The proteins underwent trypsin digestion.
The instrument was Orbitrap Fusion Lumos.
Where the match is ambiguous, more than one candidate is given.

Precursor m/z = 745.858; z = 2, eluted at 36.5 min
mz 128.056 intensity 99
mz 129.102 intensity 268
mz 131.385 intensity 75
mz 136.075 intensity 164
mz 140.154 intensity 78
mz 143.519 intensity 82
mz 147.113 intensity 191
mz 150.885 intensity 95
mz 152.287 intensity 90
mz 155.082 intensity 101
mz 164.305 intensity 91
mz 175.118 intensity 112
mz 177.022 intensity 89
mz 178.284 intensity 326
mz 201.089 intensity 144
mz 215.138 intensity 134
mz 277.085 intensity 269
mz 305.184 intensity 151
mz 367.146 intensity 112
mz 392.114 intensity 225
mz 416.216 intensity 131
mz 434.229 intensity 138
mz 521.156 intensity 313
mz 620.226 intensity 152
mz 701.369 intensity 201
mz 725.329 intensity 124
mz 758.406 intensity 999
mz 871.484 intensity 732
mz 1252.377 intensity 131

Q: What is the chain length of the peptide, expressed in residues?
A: It contains 14 residues.

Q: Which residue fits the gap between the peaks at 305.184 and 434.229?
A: The peaks are 129.045 apart, matching glutamate (E) with residue mass 129.043.

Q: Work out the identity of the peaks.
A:
m/z 147.113: y1
m/z 305.184: y3
m/z 434.229: y4
m/z 758.406: y8
m/z 871.484: y9
m/z 392.114: b3
m/z 521.156: b4
m/z 620.226: b5
m/z 129.102: y1-18
m/z 416.216: y4-18
m/z 155.082: internal-GP
m/z 277.085: internal-EM[Oxidation]

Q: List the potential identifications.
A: DEM[Oxidation]EVIGPAVEGTK (confidence 99%)

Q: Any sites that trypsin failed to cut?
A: No missed cleavages.

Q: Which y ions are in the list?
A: y1, y3, y4, y8 and y9.

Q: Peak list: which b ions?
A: b3, b4 and b5.

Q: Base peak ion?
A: Assignment for m/z 758.406: y8, i.e. the last 8 residues (GPAVEGTK), charge 1+.